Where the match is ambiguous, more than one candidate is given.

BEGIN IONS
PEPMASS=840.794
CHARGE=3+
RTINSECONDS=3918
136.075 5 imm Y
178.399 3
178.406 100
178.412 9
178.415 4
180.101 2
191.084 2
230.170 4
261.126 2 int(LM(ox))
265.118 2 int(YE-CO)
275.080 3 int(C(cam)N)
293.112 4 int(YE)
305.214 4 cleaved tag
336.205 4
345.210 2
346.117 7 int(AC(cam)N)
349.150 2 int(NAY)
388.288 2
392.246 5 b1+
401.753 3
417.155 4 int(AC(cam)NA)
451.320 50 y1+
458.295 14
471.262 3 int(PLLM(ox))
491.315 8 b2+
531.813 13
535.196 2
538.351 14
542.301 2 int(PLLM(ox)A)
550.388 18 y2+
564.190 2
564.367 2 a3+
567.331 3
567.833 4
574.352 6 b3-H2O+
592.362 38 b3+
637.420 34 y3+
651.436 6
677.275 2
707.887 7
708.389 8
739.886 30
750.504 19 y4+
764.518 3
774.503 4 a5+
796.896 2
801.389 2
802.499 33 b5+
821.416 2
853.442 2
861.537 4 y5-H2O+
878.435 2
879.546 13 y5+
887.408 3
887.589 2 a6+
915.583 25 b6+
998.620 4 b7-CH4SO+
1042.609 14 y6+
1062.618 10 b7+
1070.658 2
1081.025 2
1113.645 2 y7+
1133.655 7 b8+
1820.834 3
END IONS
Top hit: (tmtpro)-SVTPLLM(ox)AC(cam)NAYELSVK(tmtpro) [99%]
Modified residues: a TMTpro tag on the N-terminus, oxidation on M7, carbamidomethylation on C9 and a TMTpro tag on K17
Chemical formula: C99[13C]14H188N22[15N]4O33S2
Monoisotopic mass: 2519.3625 Da
Explained intensity: 56%
Taxon: Homo sapiens
Order not shown by the fragments: P4-L5, C9-N10

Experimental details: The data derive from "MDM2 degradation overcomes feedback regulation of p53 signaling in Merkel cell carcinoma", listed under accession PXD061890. The sample material stems from Homo sapiens. The proteins were cleaved with trypsin. The mass spectrometer used was Orbitrap Fusion Lumos, with HCD as the fragmentation method.